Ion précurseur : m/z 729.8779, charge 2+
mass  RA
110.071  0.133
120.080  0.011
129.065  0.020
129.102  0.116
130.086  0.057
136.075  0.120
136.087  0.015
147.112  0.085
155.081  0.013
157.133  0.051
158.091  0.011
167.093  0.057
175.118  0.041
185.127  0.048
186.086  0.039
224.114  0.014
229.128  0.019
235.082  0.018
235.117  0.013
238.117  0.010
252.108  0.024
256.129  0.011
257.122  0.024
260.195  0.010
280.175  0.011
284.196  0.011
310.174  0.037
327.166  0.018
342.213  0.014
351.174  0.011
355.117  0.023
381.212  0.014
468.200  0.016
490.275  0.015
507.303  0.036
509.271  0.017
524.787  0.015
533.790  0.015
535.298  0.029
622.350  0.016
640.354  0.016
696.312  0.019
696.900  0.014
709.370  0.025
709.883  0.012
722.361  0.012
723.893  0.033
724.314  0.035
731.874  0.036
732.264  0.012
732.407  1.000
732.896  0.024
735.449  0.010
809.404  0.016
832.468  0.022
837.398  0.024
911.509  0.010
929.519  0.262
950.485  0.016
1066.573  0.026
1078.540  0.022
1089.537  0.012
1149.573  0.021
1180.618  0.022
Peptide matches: {"AGGALC[+57.0215]H[+57.0215]ILGAAYK": "fairly high, 90%"}
Modified residues: carbamidomethylation on C6 and carbamidomethylation on H7; Molecular formula: C64H103N19O18S; Error: -2.5 ppm; Matched intensity: 39%; Backbone bonds with an ion: 11 of 13; Protein: SWI/SNF complex subunit SMARCC1 (SMARCC1, Q92922); Residues: 114-127; Order not shown by the fragments: A1-G2, G10-A11
Labelled peaks: 110.071 = imm(H), 129.065 = b2, 129.102 = y1-18, 130.086 = y1-17, 136.075 = imm(Y), 147.112 = y1, 158.091 = a3, 186.086 = b3, 229.128 = a4, 257.122 = b4, 284.196 = int. ILG, 310.174 = y2, 381.212 = y3, 468.200 = int. LC[+57.0215]H[+57.0215], 509.271 = y5, 622.350 = y6, 724.314 = b7, 735.449 = y7, 809.404 = a8, 837.398 = b8, 929.519 = y8, 950.485 = b9, 1078.540 = b11, 1089.537 = y9, 1149.573 = b12

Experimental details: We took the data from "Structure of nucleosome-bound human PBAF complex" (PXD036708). Taxon: Homo sapiens. PBAF (expressed in Expi293F cells) mixed 1:1 with acetylated nucleosome plus ADP-BeF3, cross-linked with DSS, acetone precipitated, reduced, alkylated, trypsin digested, C18 desalted; EASY-nLC, Q Exactive DDA, pLink2 analysis. Sample conditions: strain: Expi293F; material: purified recombinant PBAF complex bound to acetylated nucleosome; treatment: DSS cross-linking with ADP-BeF3. Digestion: trypsin. Acquired on Q Exactive with HCD.